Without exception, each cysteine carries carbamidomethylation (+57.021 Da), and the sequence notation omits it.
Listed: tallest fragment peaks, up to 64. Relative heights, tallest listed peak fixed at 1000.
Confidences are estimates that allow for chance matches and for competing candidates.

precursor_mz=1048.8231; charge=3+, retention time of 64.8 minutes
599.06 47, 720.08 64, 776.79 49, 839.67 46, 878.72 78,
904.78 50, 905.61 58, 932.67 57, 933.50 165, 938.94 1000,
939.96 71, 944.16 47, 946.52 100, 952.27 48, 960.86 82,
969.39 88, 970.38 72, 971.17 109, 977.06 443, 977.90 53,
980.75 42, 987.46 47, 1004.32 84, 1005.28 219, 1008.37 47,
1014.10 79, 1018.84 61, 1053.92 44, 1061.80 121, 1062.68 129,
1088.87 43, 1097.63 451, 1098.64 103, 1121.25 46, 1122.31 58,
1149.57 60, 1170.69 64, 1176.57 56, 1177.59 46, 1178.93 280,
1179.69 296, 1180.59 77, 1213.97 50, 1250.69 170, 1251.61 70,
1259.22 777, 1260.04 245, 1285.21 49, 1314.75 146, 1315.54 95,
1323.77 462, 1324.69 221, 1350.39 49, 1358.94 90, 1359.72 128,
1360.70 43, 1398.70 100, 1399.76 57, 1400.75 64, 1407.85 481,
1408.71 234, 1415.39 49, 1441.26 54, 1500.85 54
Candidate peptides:
* TDNPAECYANAQEQLN[Deamidated]QHIKETQDVVK	unlikely
* TDNPAECYANAQEQ[Deamidated]LNQHIKETQDVVK	unlikely
* TDNPAECYANAQ[Deamidated]EQLNQHIKETQDVVK	unlikely
* TDNPAECYAN[Deamidated]AQEQLNQHIKETQDVVK	unlikely
The site of the modification is ambiguous.
Source protein: Albumin (ALB, P19121)
Protein's organism: Gallus gallus
Observed mass: 3143.447 Da
Peak annotations (top candidate): y24^3 (938.94) | y21^2 (1259.22) | y24^2 (1407.85) | y22^2 (1323.77) | y19^2 (1097.63) | y25^3 (977.06) | y20^2 (1178.93) | y17^2 or b9-17 (1005.28) | y22-18^2 (1314.75) | y18^2 (1061.80) | y8 (946.52) | y24-18^2 (1398.70) | y23^2 (1358.94) | y16^2 (969.39) | b9-18 (1004.32) | b24^2 (1400.75) | y15^2 (905.61)

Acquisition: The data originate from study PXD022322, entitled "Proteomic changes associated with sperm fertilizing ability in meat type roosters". Origin (species): Gallus gallus. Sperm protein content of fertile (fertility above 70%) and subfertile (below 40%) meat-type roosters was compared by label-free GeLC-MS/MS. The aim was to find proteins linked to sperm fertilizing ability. Sample conditions: material: spermatozoa. Proteolytic enzyme: trypsin. Instrument: LTQ Orbitrap Velos. The fragment scans are low resolution (about ±0.5 m/z).